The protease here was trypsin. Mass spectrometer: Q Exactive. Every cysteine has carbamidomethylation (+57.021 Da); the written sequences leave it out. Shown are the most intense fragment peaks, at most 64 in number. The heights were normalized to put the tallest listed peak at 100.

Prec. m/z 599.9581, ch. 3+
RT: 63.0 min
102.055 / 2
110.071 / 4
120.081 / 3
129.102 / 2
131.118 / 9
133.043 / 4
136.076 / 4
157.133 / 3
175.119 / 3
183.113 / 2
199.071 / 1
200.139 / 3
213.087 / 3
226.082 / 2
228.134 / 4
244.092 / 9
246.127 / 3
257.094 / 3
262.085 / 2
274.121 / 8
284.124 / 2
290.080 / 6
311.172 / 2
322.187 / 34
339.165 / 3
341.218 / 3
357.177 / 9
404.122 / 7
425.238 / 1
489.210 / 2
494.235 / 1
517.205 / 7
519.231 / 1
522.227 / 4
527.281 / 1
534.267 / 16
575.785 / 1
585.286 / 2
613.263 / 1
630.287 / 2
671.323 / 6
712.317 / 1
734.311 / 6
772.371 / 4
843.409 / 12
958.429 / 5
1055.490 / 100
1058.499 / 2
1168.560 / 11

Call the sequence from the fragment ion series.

With m/z 599.9581 and charge 3+, the precursor has a neutral mass of 1796.852 Da.

y ladder as read from the C-terminus, with water plus a proton (19.018) as the base:
y1 175.119: +156.101 = R
y2 322.187: +147.068 = F
y4 534.267: +212.080 = perhaps D + P (order unknown)
y5 671.323: +137.056 = H
y6 772.371: +101.048 = T
y7 843.409: +71.038 = A
y8 958.429: +115.020 = D
y9 1055.490: +97.061 = P
y10 1168.560: +113.070 = L/I
Step from the last y ion to MH+: 629.30 = a stretch that the mass alone does not identify

The b series goes from the N-terminus, and its starting value is a proton (1.007):
b2 274.121: +273.114 = perhaps C(+57.02) + L/I, or S + W (order unknown)
b4 517.205: +243.084 = perhaps D + Q, or E + N, or G + W (order unknown)
b5 630.287: +113.082 = L/I

What the steps support is {273.114}{243.084}LLPDATH{212.080}FR; they leave the rest open. L = Leu or Ile.

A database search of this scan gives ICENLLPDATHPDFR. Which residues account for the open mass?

The gap of 273.114 is IC[Carbamidomethyl], calculated 273.115.
The gap of 243.084 is EN, calculated 243.086.
The gap of 212.080 is PD, calculated 212.080.
The peptide's calculated mass is 1796.852 Da.

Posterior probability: 99%
Peak labels: 1055.490 y9 | 322.187 y2 | 534.267 y4 | 843.409 y7 | 1168.560 y10 | 357.177 int ENL | 244.092 int EN | 274.121 b2 | 404.122 int CEN | 517.205 b4 | 671.323 y5 | 290.080 int CE | 958.429 y8 | 228.134 int NL | 772.371 y6 | 110.071 H immonium | 522.227 int PDATH | 133.043 C(cam) immonium | 339.165 int ENL-H2O | 200.139 int NL-CO | 246.127 a2 | 213.087 int PD | 120.081 F immonium | 175.119 y1 | 341.218 int NLL | 489.210 a4 | 262.085 int CE-CO | 226.082 int EN-H2O | 102.055 E immonium | 630.287 b5 | 284.124 int PDA | 575.785 y10-H2O²⁺ | 613.263 b5-NH3